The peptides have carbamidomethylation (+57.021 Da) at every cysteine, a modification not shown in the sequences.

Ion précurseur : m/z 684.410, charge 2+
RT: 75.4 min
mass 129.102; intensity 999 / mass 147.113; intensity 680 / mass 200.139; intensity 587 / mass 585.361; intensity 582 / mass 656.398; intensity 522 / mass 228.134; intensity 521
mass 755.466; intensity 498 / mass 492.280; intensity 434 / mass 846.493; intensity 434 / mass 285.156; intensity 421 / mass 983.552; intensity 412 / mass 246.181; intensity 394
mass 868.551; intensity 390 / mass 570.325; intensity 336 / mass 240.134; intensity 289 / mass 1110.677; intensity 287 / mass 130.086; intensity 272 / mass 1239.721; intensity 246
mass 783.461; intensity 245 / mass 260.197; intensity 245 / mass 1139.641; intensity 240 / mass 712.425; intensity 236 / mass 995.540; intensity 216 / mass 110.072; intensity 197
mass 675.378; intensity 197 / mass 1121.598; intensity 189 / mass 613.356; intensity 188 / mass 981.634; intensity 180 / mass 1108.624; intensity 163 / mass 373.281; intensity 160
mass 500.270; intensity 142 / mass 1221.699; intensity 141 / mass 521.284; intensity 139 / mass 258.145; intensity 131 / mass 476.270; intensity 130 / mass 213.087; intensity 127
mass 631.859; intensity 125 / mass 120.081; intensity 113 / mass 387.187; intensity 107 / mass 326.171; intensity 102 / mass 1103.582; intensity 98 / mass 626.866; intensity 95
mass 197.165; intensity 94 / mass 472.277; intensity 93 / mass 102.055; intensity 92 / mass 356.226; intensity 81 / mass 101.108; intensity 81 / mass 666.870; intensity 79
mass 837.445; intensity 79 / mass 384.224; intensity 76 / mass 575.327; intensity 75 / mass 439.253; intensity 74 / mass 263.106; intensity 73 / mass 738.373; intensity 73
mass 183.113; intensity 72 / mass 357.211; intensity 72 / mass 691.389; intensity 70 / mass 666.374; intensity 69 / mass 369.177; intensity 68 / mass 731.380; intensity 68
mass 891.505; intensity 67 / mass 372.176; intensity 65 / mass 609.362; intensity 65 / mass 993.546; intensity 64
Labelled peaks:
y1 147.11
y2 260.20
y3 373.28
y5 585.36
y6 656.40
y7 755.47
y8 868.55
y9 981.63
y10 1110.68
y11 1239.72
b2 258.15
b3 387.19
b4 500.27
b5 613.36
b6 712.43
b7 783.46
b9 995.54
b10 1108.62
b11 1221.70
y1-H2O 129.10
y1-NH3 130.09
b2-H2O 240.13
b3-H2O 369.18
a1 101.11
a4 472.28
int PD 213.09
int PDI 326.17
int EEL 372.18
int PDIL 439.25
immonium E 102.06
Best hit: KEELLVAPDILK (prob. 99%)
Molecular formula: C63H110N14O19
Explained intensity: 55%

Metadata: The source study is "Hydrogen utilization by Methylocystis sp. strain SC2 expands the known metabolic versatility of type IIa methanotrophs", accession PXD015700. The analysed material came from Methylocystis hydrogenophila. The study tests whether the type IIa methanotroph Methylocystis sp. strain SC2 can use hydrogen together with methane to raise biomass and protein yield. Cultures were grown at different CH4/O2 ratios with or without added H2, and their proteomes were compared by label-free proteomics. Sample details: strain: SC2; material: cells. Protein digestion was performed with trypsin. The mass spectrometer was Q Exactive.